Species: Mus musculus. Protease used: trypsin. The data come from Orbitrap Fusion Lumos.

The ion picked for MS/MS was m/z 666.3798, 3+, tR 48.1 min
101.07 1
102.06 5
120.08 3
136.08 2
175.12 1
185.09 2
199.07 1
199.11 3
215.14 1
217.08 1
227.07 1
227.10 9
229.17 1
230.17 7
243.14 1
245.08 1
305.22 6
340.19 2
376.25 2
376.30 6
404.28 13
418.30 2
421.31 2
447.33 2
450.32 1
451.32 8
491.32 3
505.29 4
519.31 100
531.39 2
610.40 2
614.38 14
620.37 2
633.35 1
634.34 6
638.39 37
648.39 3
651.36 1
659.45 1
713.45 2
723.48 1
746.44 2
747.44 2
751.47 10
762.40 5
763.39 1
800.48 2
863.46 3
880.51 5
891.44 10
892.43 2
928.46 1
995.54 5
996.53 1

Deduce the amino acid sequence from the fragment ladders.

The neutral mass is 1996.118 Da for the 3+ precursor at m/z 666.3798.

The y series is read from the C-terminus and starts from water plus a proton (19.018):
y1 451.32: +432.30 = K(+304.21)
y2 614.38: +163.06 = Y
y3 713.45: +99.07 = V
y4 800.48: +87.03 = S
Whole peptide (MH+) minus the last y ion: 1196.64 = a gap (residues unknown)

Reading the b ions from the N-terminus, with a proton (1.007) as the start:
b1 404.28: +403.27 = V with the terminal +304.21
b2 491.32: +87.04 = S
b3 638.39: +147.07 = F
b4 751.47: +113.08 = L/I
b5 880.51: +129.04 = E
b6 995.54: +115.03 = D

b 995.54 plus y 800.48 differs from the neutral mass plus two protons by 202.11 = a mass that would fit T + T

Together the steps give [TMTpro]-VSFLED<gap 202.11>SVYK[TMTpro], with each open stretch written as its mass. Leu and Ile weigh the same, so both are written L.

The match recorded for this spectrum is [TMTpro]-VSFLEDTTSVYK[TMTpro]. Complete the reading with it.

202.11 = TT (calculated 202.095)
The peptide's calculated mass is 1996.101 Da.

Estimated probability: 99%
Labelled peaks: 451.32: y1+, 614.38: y2+, 713.45: y3+, 800.48: y4+, 404.28: b1+, 491.32: b2+, 638.39: b3+, 751.47: b4+, 880.51: b5+, 995.54: b6+, 620.37: b3-H2O+, 610.40: a3+, 723.48: a4+, 102.06: imm E, 120.08: imm F, 136.08: imm Y, 305.22: cleaved tag